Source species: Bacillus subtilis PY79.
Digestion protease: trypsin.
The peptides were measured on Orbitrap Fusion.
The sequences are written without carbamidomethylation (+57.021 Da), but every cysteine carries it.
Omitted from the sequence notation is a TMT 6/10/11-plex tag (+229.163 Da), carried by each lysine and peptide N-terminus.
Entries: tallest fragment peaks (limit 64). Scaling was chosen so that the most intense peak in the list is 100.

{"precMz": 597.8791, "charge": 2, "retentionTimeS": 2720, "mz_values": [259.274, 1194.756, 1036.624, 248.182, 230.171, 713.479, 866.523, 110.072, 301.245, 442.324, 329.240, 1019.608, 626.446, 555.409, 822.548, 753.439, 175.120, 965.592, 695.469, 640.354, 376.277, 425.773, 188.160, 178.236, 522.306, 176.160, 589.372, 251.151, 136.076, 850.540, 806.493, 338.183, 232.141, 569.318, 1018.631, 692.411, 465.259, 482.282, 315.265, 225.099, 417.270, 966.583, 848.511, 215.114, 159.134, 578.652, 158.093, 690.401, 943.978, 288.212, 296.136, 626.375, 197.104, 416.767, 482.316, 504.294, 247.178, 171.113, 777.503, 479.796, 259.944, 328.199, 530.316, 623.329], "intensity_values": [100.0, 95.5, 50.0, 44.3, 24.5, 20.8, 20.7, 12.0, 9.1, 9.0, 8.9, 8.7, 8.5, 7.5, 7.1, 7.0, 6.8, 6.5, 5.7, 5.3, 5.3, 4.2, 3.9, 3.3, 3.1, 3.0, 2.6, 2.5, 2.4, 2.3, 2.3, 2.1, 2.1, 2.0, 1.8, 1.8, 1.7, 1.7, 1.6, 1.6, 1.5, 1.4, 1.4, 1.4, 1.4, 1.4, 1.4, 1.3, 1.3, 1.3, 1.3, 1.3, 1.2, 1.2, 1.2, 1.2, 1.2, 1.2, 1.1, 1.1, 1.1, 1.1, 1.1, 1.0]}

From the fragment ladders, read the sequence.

The precursor's neutral mass is 1193.744 Da, given m/z 597.8791 and charge 2+.

Starting from water plus a proton (19.018), the y series reads from the C-terminus:
y1 175.120: +156.102 = R
y2 232.141: +57.021 = G
y4 482.282: +250.141 = tentatively H + L/I, order unknown
y5 569.318: +87.036 = S
y6 640.354: +71.036 = A
y7 753.439: +113.085 = L/I
y8 866.523: +113.084 = L/I
From the end of the y ladder to the whole peptide (MH+): 328.23 = V with the terminal +229.16

Starting from a proton (1.007), the b series reads from the N-terminus:
b1 329.240: +328.233 = V with the terminal +229.16
b2 442.324: +113.084 = L/I
b3 555.409: +113.085 = L/I
b4 626.446: +71.037 = A
b5 713.479: +87.033 = S
b6 850.540: +137.061 = H
Delta mass, final b ion to full peptide (MH+ minus water): 326.20 = residues left unassigned

Given the precursor mass, the b ion at 850.540 and the y ion at 232.141 break bonds that are 113.08 apart: L/I

Peptide: VLLASHLGR | calculated mass: 1193.745 Da. The ladders do not distinguish L from I.

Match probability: 99%
Peak labels:
175.120 → y1
232.141 → y2
482.282 → y4
569.318 → y5
640.354 → y6
753.439 → y7
866.523 → y8
329.240 → b1
442.324 → b2
555.409 → b3
626.446 → b4
713.479 → b5
850.540 → b6
425.773 → b6++
482.316 → b7++
158.093 → y1-NH3
215.114 → y2-NH3
328.199 → y3-NH3
465.259 → y4-NH3
623.329 → y6-NH3
848.511 → y8-H2O
695.469 → b5-H2O
416.767 → b6-H2O++
301.245 → a1
822.548 → a6
589.372 → precursor-NH3++
1194.756 → precursor
296.136 → int(ASH)
338.183 → int(SHL)
110.072 → H immonium
230.171 → whole tag